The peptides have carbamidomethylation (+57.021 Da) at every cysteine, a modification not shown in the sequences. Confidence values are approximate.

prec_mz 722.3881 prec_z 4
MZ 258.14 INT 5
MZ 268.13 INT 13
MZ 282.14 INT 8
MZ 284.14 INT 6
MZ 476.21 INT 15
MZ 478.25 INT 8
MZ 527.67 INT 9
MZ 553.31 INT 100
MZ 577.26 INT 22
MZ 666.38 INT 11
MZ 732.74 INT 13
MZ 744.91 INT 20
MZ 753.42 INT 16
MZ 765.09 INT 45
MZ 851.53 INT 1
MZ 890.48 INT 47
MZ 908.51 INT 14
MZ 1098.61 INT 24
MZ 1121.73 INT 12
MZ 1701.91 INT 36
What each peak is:
268.13	a3
282.14	internal-PSP
284.14	internal-PW
476.21	b5-H2O
478.25	internal-PPPW
553.31	y5
577.26	b6-H2O
666.38	y6
753.42	y7
890.48	y8
Candidates: {"[Gln->pyro-Glu]-QPSPTTPPPWLTLFLSHLHSLPPPSR": "possible"}
Precursor neutral mass: 2885.523 Da

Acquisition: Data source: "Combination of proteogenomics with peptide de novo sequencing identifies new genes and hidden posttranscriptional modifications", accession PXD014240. Organism(s): Sordaria macrospora. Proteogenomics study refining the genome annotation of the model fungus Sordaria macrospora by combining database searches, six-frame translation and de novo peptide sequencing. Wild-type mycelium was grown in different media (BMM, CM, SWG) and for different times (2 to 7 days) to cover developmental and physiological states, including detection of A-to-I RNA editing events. Sample conditions: strain: R19027 (wild type); genotype: wild type; genome: PRJNA391581; material: mycelium; time: 7 days; medium: BMM liquid medium; method: trypsin digestion, pH 8. The protease here was trypsin.